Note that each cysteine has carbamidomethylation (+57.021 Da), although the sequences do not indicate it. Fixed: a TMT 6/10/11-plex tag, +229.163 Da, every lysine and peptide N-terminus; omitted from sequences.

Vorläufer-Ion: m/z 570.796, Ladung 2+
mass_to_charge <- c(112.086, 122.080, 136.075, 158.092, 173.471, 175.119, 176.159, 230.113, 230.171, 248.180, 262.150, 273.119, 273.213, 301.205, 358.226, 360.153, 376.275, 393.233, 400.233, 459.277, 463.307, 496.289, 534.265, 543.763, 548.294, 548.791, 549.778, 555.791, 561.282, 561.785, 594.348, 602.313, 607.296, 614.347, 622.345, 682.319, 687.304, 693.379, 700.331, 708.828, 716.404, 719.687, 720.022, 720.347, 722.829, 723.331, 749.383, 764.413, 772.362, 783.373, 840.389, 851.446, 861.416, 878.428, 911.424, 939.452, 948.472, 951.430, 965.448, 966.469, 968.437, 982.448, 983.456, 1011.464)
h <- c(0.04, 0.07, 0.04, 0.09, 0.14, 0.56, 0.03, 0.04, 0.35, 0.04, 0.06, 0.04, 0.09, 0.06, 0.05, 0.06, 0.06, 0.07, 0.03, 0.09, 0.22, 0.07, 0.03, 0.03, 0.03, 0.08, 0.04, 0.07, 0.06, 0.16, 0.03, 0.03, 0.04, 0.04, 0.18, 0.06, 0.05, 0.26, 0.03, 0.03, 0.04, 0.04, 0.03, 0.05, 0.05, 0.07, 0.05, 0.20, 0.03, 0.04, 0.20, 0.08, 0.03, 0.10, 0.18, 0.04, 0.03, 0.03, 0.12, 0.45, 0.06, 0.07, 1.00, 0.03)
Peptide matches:
1. AGTYAASDR (prob. 0.99)
Matched intensity: 49%
Bonds covered: 8 of 8
Neutral mass: 1139.577 Da
Residues whose order the peaks leave open: none
Assigned peaks:
112.09 → R-NH3 immonium
136.08 → Y immonium
158.09 → y1-NH3
175.12 → y1
230.11 → AAS internal
230.17 → cleaved tag
273.12 → y2-NH3
273.21 → a1
301.21 → b1
358.23 → b2
360.15 → y3-NH3
459.28 → b3
561.79 → precursor-H2O(2+)
594.35 → a4
622.35 → b4
682.32 → y6
693.38 → b5
764.41 → b6
783.37 → y7
840.39 → y8
851.45 → b7
948.47 → b8-H2O
966.47 → b8

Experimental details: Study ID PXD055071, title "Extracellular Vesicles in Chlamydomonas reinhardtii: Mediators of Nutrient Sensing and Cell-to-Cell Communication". Sample origin: Chlamydomonas reinhardtii. Sample conditions: material: extracellular vesicles from culture medium. Digestion enzyme: trypsin. Acquired on Orbitrap Fusion with HCD.